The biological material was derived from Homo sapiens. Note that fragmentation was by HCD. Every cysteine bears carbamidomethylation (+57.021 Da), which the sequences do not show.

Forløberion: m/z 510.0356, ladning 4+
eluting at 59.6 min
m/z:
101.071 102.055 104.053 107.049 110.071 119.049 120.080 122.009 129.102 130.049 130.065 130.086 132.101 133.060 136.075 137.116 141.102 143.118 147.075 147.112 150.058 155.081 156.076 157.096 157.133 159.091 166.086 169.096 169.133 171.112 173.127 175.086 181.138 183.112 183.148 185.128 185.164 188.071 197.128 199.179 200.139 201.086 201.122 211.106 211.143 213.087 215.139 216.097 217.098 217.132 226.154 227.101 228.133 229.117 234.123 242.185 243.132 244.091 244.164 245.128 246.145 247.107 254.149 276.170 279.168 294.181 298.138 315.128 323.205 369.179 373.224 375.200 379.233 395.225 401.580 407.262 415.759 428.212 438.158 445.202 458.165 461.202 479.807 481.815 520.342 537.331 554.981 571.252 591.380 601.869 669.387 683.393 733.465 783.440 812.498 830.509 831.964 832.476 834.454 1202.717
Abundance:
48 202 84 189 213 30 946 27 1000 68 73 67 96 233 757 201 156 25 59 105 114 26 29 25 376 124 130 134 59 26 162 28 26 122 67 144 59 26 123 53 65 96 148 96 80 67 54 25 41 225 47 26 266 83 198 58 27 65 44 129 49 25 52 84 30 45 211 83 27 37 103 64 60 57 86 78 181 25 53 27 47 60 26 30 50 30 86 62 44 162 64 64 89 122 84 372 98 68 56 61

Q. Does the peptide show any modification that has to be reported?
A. No modifications to list.

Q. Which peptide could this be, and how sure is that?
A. INFPAEYPFKPPKITFK, near certain

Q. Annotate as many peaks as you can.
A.
147.112  y1
294.181  y2
395.225  y3
733.465  y6
830.509  y7
415.759  y7^2
479.807  y8^2
1202.717  y10
601.869  y10^2
401.580  y10^3
683.393  y11^2
783.440  y13^2
831.964  y14^2
554.981  y14^3
228.133  b2
375.200  b3
129.102  y1-H2O
130.086  y1-NH3
276.170  y2-H2O
246.145  y4-NH3^2
812.498  y7-H2O
211.106  b2-NH3
200.139  a2
298.138  internal-PAE
323.205  internal-KPP
373.224  internal-PFK
461.202  internal-PAEY
102.055  imm E
120.080  imm F
136.075  imm Y